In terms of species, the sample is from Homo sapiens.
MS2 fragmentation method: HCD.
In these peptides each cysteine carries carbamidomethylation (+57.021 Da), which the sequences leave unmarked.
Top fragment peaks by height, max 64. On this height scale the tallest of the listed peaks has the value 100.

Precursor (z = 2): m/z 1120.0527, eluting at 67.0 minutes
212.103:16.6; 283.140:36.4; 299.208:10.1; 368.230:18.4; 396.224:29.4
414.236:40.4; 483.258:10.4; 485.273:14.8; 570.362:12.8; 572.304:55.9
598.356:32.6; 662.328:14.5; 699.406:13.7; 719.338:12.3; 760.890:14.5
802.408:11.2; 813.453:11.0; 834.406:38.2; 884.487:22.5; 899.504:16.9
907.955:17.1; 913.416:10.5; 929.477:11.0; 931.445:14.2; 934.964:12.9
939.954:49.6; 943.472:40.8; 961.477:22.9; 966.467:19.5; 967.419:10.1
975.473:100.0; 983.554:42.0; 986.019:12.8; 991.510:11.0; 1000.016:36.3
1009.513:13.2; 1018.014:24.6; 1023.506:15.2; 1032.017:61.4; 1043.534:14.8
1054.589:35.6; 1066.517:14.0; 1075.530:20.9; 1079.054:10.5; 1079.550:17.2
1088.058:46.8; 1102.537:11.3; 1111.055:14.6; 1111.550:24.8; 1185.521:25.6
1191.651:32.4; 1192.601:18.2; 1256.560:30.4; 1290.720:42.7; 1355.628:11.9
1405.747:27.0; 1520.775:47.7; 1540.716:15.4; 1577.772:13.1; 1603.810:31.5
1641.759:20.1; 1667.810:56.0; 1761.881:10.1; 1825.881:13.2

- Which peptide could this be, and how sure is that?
  KVADALTNAVAHVDDM(ox)PNALSA
Est. probability: 99%

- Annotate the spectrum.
  y6 (572.304), y7 (719.338), y11 (1185.521), y12 (1256.560), y13 (1355.628), y15 (1540.716), y16 (1641.759), y18 (1825.881), b3 (299.208), b4 (414.236), b5 (485.273), b6 (598.356), b7 (699.406), b8 (813.453), b9 (884.487), b10 (983.554), b11 (1054.589), b12 (1191.651), b13 (1290.720), b14 (1405.747), b15 (1520.775), b15(2+) (760.890), b16 (1667.810), b16(2+) (834.406), b18(2+) (939.954), b19(2+) (975.473), b20(2+) (1032.017), b21(2+) (1075.530), y18-CH4SO (1761.881), b4-H2O (396.224), b16-CH4SO (1603.810), b18-NH3(2+) (931.445), b19-H2O(2+) (966.467), b20-NH3(2+) (1023.506), a6 (570.362), precursor-CH4SO(2+) (1088.058), precursor-H2O(2+) (1111.055), precursor-NH3(2+) (1111.550), internal PN (212.103), internal PNA (283.140), internal PNALS (483.258)

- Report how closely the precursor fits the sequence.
  A theoretical m/z of 1120.0548 puts the error at -1.9 ppm.

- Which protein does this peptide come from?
  Hemoglobin subunit alpha (HBA1, P69905), residues 62 to 83.

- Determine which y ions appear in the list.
  y6, y7, y11, y12, y13, y15, y16 and y18.